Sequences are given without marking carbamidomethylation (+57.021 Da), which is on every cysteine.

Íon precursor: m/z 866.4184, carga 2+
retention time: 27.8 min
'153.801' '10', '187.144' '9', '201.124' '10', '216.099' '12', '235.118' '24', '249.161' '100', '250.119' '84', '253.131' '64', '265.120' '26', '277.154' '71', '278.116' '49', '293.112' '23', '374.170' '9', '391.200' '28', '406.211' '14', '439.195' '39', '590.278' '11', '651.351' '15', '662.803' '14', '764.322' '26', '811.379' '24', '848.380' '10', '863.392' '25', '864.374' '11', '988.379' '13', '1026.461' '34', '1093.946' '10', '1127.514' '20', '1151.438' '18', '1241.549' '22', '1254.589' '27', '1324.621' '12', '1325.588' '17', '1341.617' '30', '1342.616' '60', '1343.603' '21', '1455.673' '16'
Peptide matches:
1) LYITNTYVNEDMQK, 0.99
Elemental formula: C76H118N18O26S
Monoisotopic mass: 1730.8185 Da
Share of listed intensity explained: 45%
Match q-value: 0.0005
Measured neutral mass: 1730.822 Da
Peak assignments:
'153.801' '10' "?", '187.144' '9' "?", '201.124' '10' "?", '216.099' '12' "TN internal", '235.118' '24' "?", '249.161' '100' "a2", '250.119' '84' "?", '253.131' '64' "?", '265.120' '26' "TY internal", '277.154' '71' "b2", '278.116' '49' "?", '293.112' '23' "?", '374.170' '9' "?", '391.200' '28' "?", '406.211' '14' "y3", '439.195' '39' "?", '590.278' '11' "?", '651.351' '15' "?", '662.803' '14' "y11-H2O^2+", '764.322' '26' "y6", '811.379' '24' "?", '848.380' '10' "?", '863.392' '25' "y7", '864.374' '11' "?", '988.379' '13' "?", '1026.461' '34' "y8", '1093.946' '10' "?", '1127.514' '20' "y9", '1151.438' '18' "?", '1241.549' '22' "y10", '1254.589' '27' "?", '1324.621' '12' "?", '1325.588' '17' "y11-NH3", '1341.617' '30' "?", '1342.616' '60' "y11", '1343.603' '21' "?", '1455.673' '16' "y12"

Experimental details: Sample conditions: organism: Plasmodium falciparum; strain: NF54; extract: streptavidin pull-down of biotinylated proteins; method: nanoLC-MS/MS Orbitrap Exploris 480 DDA positive mode. Digestion: trypsin. The technique used to fragment the peptides was HCD.